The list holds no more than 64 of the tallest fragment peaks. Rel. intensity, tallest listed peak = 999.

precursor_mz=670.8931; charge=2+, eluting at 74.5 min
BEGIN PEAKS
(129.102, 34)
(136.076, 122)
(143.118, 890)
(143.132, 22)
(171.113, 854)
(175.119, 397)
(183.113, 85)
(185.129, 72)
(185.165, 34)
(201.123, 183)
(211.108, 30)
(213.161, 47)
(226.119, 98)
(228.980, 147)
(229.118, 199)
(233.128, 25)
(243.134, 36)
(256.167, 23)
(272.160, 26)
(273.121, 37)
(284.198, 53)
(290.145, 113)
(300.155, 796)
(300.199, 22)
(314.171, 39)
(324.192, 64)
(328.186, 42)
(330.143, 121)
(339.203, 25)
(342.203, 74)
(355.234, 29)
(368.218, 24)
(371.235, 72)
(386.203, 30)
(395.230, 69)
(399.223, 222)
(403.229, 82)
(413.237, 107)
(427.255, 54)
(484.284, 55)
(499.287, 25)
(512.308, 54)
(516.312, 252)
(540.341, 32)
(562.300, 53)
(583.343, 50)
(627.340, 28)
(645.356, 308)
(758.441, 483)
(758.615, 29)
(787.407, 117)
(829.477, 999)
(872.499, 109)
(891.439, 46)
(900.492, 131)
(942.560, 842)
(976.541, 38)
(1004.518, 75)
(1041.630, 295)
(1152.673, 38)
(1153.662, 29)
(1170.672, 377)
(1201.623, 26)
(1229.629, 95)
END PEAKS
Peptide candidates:
* AVEVLALELLDR	99%
Chemical formula: C60H105N15O19
Theoretical neutral mass: 1339.7711 Da
Precursor error: +0.4 ppm
Explained intensity: 82%
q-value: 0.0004
Precursor neutral mass: 1339.772 Da
Annotated peaks: [(175.119, "y1"), (290.145, "y2"), (403.229, "y3"), (516.312, "y4"), (645.356, "y5"), (758.441, "y6"), (829.477, "y7"), (942.560, "y8"), (1041.630, "y9"), (1170.672, "y10"), (171.113, "b2"), (300.155, "b3"), (399.223, "b4"), (512.308, "b5"), (583.343, "b6"), (273.121, "y2-NH3"), (386.203, "y3-NH3"), (499.287, "y4-NH3"), (627.340, "y5-H2O"), (143.118, "a2"), (272.160, "a3"), (185.129, "int LA"), (185.165, "int VL-CO"), (201.123, "int VE-CO"), (211.108, "int VE-H2O"), (213.161, "int VL"), (229.118, "int VE"), (243.134, "int LE"), (284.198, "int VLA"), (314.171, "int ALE"), (324.192, "int EVL-H2O"), (328.186, "int VEV"), (342.203, "int EVL"), (413.237, "int EVLA"), (427.255, "int LALE")]

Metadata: Recorded for this sample: organism: Metallosphaera javensis and Candidatus Micrarchaeota ARM-1; material: whole cells; treatment: co-culture with symbiont ARM-1. Cleavage enzyme: trypsin. Fragmentation by HCD; spectra measured on Orbitrap Exploris 480.